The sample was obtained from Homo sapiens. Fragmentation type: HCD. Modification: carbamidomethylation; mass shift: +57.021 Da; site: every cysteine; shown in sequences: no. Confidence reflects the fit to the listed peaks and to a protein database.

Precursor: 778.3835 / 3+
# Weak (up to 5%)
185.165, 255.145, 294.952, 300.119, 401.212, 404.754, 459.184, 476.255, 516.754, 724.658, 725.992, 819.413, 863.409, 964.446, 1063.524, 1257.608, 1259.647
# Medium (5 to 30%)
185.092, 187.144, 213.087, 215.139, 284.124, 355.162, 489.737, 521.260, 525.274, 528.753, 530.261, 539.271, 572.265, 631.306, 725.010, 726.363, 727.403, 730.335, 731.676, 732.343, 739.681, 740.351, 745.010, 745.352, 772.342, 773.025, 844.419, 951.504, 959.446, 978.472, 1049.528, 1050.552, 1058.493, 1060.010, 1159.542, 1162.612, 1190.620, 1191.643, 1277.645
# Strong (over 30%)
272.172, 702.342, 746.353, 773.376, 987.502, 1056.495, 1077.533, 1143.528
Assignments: [(272.172, "y2 +PR"), (401.212, "y3 +E"), (530.261, "y4 +E"), (631.306, "y5 +T"), (702.342, "y6 +A"), (773.376, "y7 +A"), (844.419, "y8 +A"), (959.446, "y9 +D"), (1056.495, "y10 +P"), (528.753, "y10++"), (1143.528, "y11 +S"), (572.265, "y11++"), (1060.010, "y19++"), (215.139, "b2 +LT"), (978.472, "b8"), (489.737, "b8++"), (1077.533, "b9 +V"), (539.271, "b9++"), (1190.620, "b10 +I"), (1277.645, "b11 +S"), (255.145, "y2-NH3"), (726.363, "y14-H2O++"), (1259.647, "b11-H2O"), (187.144, "a2"), (185.092, "internal-SP"), (213.087, "internal-PD"), (284.124, "internal-PDA"), (300.119, "internal-SPD"), (355.162, "internal-PDAA")]
Top candidate: LTTNYRDNVISPDAAATEEPR, probability 99%
Formula: C98H157N29O37
Theoretical neutral mass: 2332.1295 Da
Precursor mass error: -0.4 ppm
From protein: Protocadherin-12 (PCDH12, Q9NPG4)
Measured neutral mass: 2332.129 Da